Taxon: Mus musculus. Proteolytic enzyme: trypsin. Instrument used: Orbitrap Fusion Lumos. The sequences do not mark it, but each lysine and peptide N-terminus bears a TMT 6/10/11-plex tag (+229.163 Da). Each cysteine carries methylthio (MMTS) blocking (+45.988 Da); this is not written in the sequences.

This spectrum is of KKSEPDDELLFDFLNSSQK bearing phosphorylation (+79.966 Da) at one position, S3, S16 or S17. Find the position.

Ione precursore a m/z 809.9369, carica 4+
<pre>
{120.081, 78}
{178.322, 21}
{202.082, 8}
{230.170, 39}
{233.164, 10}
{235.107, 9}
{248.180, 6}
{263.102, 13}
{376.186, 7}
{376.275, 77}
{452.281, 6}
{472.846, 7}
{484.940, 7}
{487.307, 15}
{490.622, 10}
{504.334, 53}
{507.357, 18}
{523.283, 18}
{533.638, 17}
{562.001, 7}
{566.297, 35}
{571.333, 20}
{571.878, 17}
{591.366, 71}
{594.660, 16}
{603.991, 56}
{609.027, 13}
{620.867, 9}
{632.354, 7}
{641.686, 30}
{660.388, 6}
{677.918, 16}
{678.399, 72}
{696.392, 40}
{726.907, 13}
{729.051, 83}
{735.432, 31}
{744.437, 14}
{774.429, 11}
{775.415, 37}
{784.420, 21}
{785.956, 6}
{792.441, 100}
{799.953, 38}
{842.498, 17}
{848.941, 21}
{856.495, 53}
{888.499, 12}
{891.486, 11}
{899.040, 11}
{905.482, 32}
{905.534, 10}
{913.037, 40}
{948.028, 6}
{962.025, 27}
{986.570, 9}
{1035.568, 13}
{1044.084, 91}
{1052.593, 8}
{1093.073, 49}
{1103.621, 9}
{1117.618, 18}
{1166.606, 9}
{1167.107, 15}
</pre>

A fit to b9+++ at 603.991, b12+++ at 729.051 and y5 at 792.441 is obtained with S3 and not with S16. There is a fit between y3 at 591.366, b12+++ at 729.051 and y5 at 792.441 and S3, and none between y3 at 591.366, b12+++ at 729.051 and y5 at 792.441 and S17. The modification is placed on S3, which gives KKS[+79.9663]EPDDELLFDFLNSSQK.

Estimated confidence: confident
Interpreted peaks: 120.081 (immonium F), 202.082 (internal NS), 230.170 (whole tag), 235.107 (internal FD-CO), 263.102 (internal FD), 376.186 (internal LFD), 376.275 (y1), 472.846 (b2++), 484.940 (b6+++), 487.307 (y2-NH3), 504.334 (y2), 507.357 (b3-H3PO4++), 523.283 (b7+++), 566.297 (b8+++), 571.878 (b4-H3PO4++), 591.366 (y3), 603.991 (b9+++), 620.867 (b4++), 641.686 (b10+++), 660.388 (y4-H2O), 677.918 (b6-H3PO4++), 678.399 (y4), 726.907 (b6++), 729.051 (b12+++), 735.432 (b7-H3PO4++), 774.429 (y5-H2O), 775.415 (y5-NH3), 784.420 (b7++), 792.441 (y5), 799.953 (b8-H3PO4++), 848.941 (b8++), 856.495 (b9-H3PO4++), 888.499 (y6-NH3), 905.482 (b9++), 905.534 (y6), 913.037 (b10-H3PO4++), 962.025 (b10++), 986.570 (b11-H3PO4++), 1035.568 (b11++), 1044.084 (b12-H3PO4++), 1052.593 (y7), 1093.073 (b12++), 1117.618 (b13-H3PO4++), 1166.606 (b13++), 1167.107 (b13++ isotope)